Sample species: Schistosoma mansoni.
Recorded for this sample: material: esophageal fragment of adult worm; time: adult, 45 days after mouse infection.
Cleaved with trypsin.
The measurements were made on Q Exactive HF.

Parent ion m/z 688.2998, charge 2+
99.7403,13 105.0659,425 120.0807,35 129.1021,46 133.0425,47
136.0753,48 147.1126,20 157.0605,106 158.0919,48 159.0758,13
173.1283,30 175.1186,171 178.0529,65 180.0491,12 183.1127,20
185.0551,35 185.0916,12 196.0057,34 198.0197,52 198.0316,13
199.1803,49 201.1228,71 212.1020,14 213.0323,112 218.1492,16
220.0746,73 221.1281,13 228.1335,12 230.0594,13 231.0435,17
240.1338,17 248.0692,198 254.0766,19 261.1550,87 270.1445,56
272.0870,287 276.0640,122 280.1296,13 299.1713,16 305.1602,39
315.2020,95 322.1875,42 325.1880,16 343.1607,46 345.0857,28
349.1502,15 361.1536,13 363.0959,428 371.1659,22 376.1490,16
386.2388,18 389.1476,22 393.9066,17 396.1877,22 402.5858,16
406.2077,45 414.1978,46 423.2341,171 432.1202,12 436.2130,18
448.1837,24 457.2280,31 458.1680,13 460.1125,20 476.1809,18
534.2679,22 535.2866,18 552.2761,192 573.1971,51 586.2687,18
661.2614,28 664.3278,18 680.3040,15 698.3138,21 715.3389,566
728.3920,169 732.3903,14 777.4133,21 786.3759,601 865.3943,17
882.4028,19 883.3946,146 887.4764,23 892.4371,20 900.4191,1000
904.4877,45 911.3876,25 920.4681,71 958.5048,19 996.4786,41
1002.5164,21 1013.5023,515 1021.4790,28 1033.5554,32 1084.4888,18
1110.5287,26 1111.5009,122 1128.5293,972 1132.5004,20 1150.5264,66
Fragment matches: 900.42 -> y7+; 1128.53 -> y9+; 786.38 -> y6+; 715.34 -> y5+; 1013.50 -> y8+; 363.10 -> b3+; 248.07 -> b2+; 552.28 -> y4+; 175.12 -> y1+; 423.23 -> y3+; 883.39 -> y7-NH3+; 276.06 -> int C[+57.0215]D; 1111.50 -> y9-NH3+; 220.07 -> a2+; 573.20 -> b5-NH3+; 158.09 -> y1-NH3+; 136.08 -> imm(Y); 133.04 -> imm(C(cam)); 414.20 -> int DLNA; 343.16 -> int DLN; 406.21 -> y3-NH3+; 322.19 -> y2+; 996.48 -> y8-NH3+; 305.16 -> y2-NH3+; 120.08 -> imm(F); 345.09 -> b3-H2O+; 661.26 -> b6+; 1110.53 -> y9-H2O+; 448.18 -> a4+; 534.27 -> y4-H2O+; 389.15 -> int C[+57.0215]DL; 698.31 -> y5-NH3+; 882.40 -> y7-H2O+; 476.18 -> b4+; 299.17 -> int LNA; 349.15 -> int NAY; 230.06 -> b2-H2O+; 458.17 -> b4-H2O+; 228.13 -> int LN
Call: SC[+57.0215]DLNAYETFR
ID confidence: 99%
Also possible: none
Modifications: carbamidomethylation on C2
Precursor mass error: -1.7 ppm
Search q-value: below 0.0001
Precursor neutral mass: 1374.585 Da
Residues the ladder does not order: S1-C2